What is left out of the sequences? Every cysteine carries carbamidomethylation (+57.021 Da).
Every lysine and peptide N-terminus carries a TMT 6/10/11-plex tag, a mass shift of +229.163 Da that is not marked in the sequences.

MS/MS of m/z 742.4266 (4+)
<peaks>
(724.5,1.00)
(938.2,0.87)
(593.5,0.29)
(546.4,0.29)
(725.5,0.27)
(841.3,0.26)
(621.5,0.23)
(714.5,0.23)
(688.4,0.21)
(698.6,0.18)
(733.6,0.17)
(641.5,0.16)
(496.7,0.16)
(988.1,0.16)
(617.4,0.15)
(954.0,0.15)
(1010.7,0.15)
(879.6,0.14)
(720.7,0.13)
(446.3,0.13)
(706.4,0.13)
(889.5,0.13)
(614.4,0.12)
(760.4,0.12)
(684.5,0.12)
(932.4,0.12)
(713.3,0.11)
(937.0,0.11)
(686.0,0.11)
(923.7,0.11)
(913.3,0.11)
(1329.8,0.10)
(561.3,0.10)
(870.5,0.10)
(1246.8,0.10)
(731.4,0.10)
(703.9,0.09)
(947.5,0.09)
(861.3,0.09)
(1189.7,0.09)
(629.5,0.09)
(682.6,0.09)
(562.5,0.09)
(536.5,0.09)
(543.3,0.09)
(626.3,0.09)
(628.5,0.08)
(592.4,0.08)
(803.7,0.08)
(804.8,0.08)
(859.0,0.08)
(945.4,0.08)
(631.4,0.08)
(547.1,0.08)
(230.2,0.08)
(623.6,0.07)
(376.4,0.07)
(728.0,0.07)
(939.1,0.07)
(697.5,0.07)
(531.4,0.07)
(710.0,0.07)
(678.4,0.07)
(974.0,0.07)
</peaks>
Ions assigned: 376.4 y1; 879.6 y5; 561.3 y7++; 861.3 y10++; 889.5 y11++; 954.0 y12++; 1010.7 y13++; 803.7 y16+++; 841.3 y17+++; 446.3 b2; 688.4 b4; 947.5 b6; 1189.7 b8; 1246.8 b9; 859.0 b11++; 923.7 b12++; 988.1 b13++; 628.5 y3-NH3; 531.4 a3
Best hit: TDLEMQIEGLKEELAYLRK (confidence 99%)
PTMs: only the fixed ones
Formula: C124[13C]12H227N28[15N]3O39S
Share of listed intensity explained: 25%
Bond coverage: 12 of 18
Source protein: Keratin, type I cytoskeletal 16 (KRT16, P08779)
Organism: Homo sapiens

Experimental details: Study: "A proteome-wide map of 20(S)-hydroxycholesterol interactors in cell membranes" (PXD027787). Material from Mus musculus was analysed. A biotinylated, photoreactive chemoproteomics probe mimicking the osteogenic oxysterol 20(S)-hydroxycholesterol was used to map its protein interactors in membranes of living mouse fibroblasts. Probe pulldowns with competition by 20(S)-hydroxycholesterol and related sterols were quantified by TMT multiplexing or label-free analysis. Recorded for this sample: strain: NIH3T3; material: cell lysate; extract: biotinylated 20(S)-hydroxycholesterol probe pulldown; method: TMT10plex labelling, real-time search. Protein cleavage by trypsin. The fragmentation method was CID. Fragment masses are of low resolution, good to about 0.5 m/z.